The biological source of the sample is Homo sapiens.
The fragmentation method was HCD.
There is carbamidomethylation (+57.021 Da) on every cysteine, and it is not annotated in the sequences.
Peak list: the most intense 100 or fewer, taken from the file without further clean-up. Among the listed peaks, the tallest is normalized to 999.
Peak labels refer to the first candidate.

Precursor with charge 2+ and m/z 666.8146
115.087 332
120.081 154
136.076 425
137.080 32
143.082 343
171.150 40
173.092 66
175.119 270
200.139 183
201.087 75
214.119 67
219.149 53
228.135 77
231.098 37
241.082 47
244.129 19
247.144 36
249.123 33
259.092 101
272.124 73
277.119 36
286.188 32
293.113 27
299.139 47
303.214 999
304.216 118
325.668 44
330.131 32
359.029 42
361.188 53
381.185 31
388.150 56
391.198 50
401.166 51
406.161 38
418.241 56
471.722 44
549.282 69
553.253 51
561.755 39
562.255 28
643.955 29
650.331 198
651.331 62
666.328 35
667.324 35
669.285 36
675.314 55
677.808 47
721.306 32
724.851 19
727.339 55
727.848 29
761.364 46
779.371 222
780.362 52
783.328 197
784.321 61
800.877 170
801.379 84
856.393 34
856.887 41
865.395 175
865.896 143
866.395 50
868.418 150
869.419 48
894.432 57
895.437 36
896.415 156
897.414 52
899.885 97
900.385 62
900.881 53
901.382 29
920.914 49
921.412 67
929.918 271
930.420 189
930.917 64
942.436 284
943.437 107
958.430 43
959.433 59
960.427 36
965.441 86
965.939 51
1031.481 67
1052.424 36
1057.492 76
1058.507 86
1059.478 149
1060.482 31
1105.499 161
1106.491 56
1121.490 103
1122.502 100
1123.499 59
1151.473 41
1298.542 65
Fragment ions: 303.214 y2, 136.076 imm Y, 942.436 y7, 175.119 y1, 779.371 y6, 650.331 y5, 200.139 a2, 1105.499 y8, 304.216 y2 iso1, 943.437 y7 iso1, 228.135 b2, 549.282 y4, 651.331 y5 iso1, 418.241 y3, 553.253 y8++, 391.198 b3, 761.364 y6-H2O, 471.722 y7++, 325.668 y5++, 286.188 y2-NH3, 137.080 imm Y iso1, 381.185 y6-H2O++
Rank 1: NIYYETMDKR
Posterior probability: 99%
Modified residues: none
Elemental formula: C58H89N15O19S
Calculated mass: 1331.6180 Da
Precursor mass error: -2.5 ppm
Cleavages seen: 8 of 9
Source protein: NTF2-related export protein 2 (NXT2, Q9NPJ8)
Protein positions: 23-32
Species: Homo sapiens
Measured neutral mass: 1331.615 Da
Order not fixed by the main ion series: N1-I2